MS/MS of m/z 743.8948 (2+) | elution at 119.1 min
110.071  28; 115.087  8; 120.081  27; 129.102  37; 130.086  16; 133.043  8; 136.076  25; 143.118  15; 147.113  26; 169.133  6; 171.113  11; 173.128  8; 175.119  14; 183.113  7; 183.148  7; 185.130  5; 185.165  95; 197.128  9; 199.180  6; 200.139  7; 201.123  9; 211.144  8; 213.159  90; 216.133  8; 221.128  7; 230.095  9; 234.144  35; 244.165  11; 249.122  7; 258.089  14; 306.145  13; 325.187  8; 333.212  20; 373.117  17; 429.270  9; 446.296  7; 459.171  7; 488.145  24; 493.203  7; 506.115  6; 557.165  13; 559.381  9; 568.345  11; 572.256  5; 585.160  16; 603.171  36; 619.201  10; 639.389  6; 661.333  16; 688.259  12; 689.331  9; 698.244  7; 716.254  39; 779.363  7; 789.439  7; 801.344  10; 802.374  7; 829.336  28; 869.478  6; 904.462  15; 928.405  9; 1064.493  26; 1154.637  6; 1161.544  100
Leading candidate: LVLPC[+57.0215]DDDLIVSK (high)
Elemental formula: C65H111N15O22S; Calculated mass: 1485.7749 Da; Precursor error: +0.1 ppm; Share of listed intensity explained: 63%; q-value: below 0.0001; Source protein: Carboxypeptidase (A0A3Q0KTE8); Position in protein: 339-351; Protein's organism: Schistosoma mansoni; Precursor neutral mass: 1485.775 Da
Fragment matches:
129.10 → y1-H2O
130.09 → y1-NH3
133.04 → imm(C(cam))
147.11 → y1
183.15 → int. LP-CO
185.17 → a2
211.14 → int. LP
213.16 → b2
216.13 → y2-H2O
230.10 → int. PC[+57.0215]-CO
234.14 → y2
258.09 → int. PC[+57.0215]
333.21 → y3
373.12 → int. PC[+57.0215]D
429.27 → y4-NH3
446.30 → y4
459.17 → int. DDDL
488.15 → int. PC[+57.0215]DD
506.12 → int. C[+57.0215]DDD
559.38 → y5
603.17 → int. PC[+57.0215]DDD
716.25 → int. PC[+57.0215]DDDL
789.44 → y7
904.46 → y8
928.41 → b8
1064.49 → y9
1161.54 → y10

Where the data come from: The analysed material came from Schistosoma mansoni. Conditions of this sample: material: male posterior third (back end); time: adult, 45 days after mouse infection; sex: male. Enzymatic digestion was performed using trypsin.